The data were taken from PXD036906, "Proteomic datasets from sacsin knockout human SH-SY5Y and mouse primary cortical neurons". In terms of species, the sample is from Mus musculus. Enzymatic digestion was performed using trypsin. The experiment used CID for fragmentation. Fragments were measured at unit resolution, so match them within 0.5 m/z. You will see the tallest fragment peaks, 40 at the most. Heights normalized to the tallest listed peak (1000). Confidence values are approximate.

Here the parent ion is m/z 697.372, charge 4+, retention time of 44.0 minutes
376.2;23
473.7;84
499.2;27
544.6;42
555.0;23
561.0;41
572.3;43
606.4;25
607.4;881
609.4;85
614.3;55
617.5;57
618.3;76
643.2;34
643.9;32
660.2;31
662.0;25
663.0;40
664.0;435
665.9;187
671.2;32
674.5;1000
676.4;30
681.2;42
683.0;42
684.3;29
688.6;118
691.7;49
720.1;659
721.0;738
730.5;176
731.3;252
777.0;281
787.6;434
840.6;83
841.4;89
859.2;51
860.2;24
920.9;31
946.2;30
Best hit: [TMT6plex]-NTNDANSC[Carbamidomethyl]QIIIPQN[Deamidated]QVNRK[TMT6plex]
Posterior probability: 40%
Competing matches: [TMT6plex]-NTNDANSC[Carbamidomethyl]QIIIPQNQVN[Deamidated]RK[TMT6plex], 40%; [TMT6plex]-NTNDANSC[Carbamidomethyl]QIIIPQ[Deamidated]NQVNRK[TMT6plex], 5%; [TMT6plex]-NTNDANSC[Carbamidomethyl]QIIIPQNQ[Deamidated]VNRK[TMT6plex], 5%
Too few site-determining ions to place the modification firmly.
Observed mass: 2785.459 Da
Labelled peaks for the first candidate:
674.5 b10^2
607.4 y8^2
664.0 y9^2
787.6 b12^2
777.0 y11^2
731.3 b11^2
841.4 b6-H2O or y12^2
473.7 b7^2
920.9 y13^2
376.2 y1